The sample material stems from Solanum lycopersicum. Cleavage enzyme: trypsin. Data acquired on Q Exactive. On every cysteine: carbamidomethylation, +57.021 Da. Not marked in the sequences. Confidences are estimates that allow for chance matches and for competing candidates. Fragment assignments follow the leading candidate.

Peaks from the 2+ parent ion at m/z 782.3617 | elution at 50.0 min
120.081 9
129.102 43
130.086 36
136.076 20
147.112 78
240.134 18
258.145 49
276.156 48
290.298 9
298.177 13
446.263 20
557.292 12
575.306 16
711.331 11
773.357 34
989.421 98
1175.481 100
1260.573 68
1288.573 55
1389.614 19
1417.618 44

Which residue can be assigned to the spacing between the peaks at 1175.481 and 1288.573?
Delta = 113.092; match: leucine or isoleucine (L/I) (residue mass 113.084).

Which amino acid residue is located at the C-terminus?
Lysine (K)

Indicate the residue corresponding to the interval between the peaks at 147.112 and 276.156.
Difference 129.044, in line with glutamate (E) (residue mass 129.043).

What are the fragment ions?
y1+ = 147.112 | y2+ = 276.156 | y4+ = 446.263 | y5+ = 575.306 | b5+ = 711.331 | b7+ = 989.421 | b9+ = 1175.481 | b10+ = 1288.573 | b11+ = 1417.618 | y1-H2O+ = 129.102 | y1-NH3+ = 130.086 | y2-H2O+ = 258.145 | y5-H2O+ = 557.292 | y11-H2O+ = 1389.614 | a10+ = 1260.573 | prec-H2O++ = 773.357 | imm(Y) = 136.076

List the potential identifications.
RPMYYYDEGLEK - firm, 99%

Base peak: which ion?
At m/z 1175.481 the ion is b9+, which denotes the first 9 residues (RPMYYYDEG), charge 1+.